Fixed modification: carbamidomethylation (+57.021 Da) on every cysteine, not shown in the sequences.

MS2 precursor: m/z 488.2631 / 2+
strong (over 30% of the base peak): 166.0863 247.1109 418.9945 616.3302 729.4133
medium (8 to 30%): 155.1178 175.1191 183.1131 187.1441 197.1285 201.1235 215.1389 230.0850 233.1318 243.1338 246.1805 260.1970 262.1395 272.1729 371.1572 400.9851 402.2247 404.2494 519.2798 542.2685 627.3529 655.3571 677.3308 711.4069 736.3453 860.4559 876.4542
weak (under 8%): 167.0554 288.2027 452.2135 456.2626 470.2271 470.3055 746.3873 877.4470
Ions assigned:
183.11 b2-64
246.18 y2
247.11 b2
371.16 internal PDGT
404.25 y4
456.26 parent-64(2+)
470.23 internal PDGTV
519.28 y5
616.33 y6
711.41 y7-18
729.41 y7
876.45 y8
Peptide matches:
1) VM(+15.99)LPDGTVK [confident, 99%]
PTMs: oxidation on M2
Cleavages seen: 6 of 8
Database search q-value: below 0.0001
Protein: Large ribosomal subunit protein bL28 (rpmB, O66492)
Protein positions: 37-45
Species: Aquifex aeolicus
Observed mass: 974.512 Da

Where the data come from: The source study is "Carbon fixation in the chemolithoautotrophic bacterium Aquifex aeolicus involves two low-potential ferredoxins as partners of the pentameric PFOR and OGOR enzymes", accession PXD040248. The biological material was derived from Aquifex aeolicus. Conditions of this sample: strain: VF5; material: cells; medium: SME mineral medium with thiosulfate under H2/CO2; time: late exponential phase; extract: total protein extract (5% SDS), S-Trap digestion. The proteins had been digested by trypsin. Instrument used: Q Exactive. Fragmentation used: HCD.